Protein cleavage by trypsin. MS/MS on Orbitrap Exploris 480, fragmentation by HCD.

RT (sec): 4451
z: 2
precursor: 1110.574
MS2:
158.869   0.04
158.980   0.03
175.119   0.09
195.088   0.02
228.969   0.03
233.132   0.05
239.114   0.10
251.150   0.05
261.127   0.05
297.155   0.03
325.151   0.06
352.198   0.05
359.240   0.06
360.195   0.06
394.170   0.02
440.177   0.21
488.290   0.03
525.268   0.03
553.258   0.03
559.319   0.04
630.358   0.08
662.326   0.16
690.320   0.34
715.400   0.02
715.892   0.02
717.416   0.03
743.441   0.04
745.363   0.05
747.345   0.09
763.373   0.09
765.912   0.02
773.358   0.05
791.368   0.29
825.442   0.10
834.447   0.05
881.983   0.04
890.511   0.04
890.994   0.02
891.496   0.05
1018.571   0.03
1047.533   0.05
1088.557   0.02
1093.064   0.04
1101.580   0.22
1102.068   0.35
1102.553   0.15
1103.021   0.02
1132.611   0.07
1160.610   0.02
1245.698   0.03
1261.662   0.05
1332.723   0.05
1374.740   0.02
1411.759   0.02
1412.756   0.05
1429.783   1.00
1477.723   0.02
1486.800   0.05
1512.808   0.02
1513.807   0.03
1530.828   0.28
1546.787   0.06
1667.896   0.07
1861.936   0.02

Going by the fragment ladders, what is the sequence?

From precursor m/z 1110.574 and charge 2+, the neutral mass comes to 2219.133 Da.

The y-ion series, read from the C-terminus, with a start of 19.018 (water plus a proton):
y1 175.119: +156.101 = R
y3 359.240: +184.121 = a gap consistent with A + L/I
y5 559.319: +200.079 = a gap consistent with A + E
y6 630.358: +71.039 = A
y7 743.441: +113.083 = L/I
y8 890.511: +147.070 = F
y9 1018.571: +128.060 = Q
y10 1132.611: +114.040 = N
y11 1245.698: +113.087 = L/I
y12 1332.723: +87.025 = S
y13 1429.783: +97.060 = P
y14 1530.828: +101.045 = T
y15 1667.896: +137.068 = H
The whole peptide (MH+) lies 552.24 above the last y ion, matching a gap of unknown composition

Start at 1.007 (a proton) and follow the b series from the N-terminus:
b(n) 325.151: +324.144 = a gap of unknown composition
b(n) 440.177: +115.026 = D
b(n) 553.258: +113.081 = L/I
b(n) 690.320: +137.062 = H
b(n) 791.368: +101.048 = T

These steps get as far as <324.144>DLHTPSLNQFLA<200.079><184.121>R, leaving the gaps open. L = Leu or Ile.

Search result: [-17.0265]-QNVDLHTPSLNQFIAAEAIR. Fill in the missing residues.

324.144 Da is [-17.0265]-QNV, whose residues add up to 324.143.
200.079 Da is AE, whose residues add up to 200.080.
184.121 Da is AI, whose residues add up to 184.121.
Peptide mass: 2219.133 Da (calculated).

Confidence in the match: 0.99
Interpreted peaks:
175.12  y1
239.11  internal HT
251.15  internal LH
297.16  a3
325.15  b3
352.20  internal LHT
359.24  y3
440.18  b4
525.27  a5
553.26  b5
559.32  y5
630.36  y6
662.33  a6
690.32  b6
715.40  y13++
743.44  y7
763.37  a7
765.91  y14++
773.36  b7-H2O
791.37  b7
825.44  y15-H2O++
834.45  y15++
881.98  y16-H2O++
890.51  y8
890.99  y16++
891.50  y16++ M+1
1018.57  y9
1101.58  precursor-H2O++
1102.07  precursor-NH3++
1132.61  y10
1245.70  y11
1332.72  y12
1411.76  y13-H2O
1412.76  y13-NH3
1429.78  y13
1512.81  y14-H2O
1513.81  y14-NH3
1530.83  y14
1667.90  y15
Probably co-isolated: M[+15.9949]LVDSLGDITITNDGATILDK, 2+, precursor 1111.07. Ions: b2 261.13, b3 360.20, y7 717.42, y10 1047.53, y11 1160.61, y12 1261.66, y13 1374.74, y15 1546.79, y18 1861.94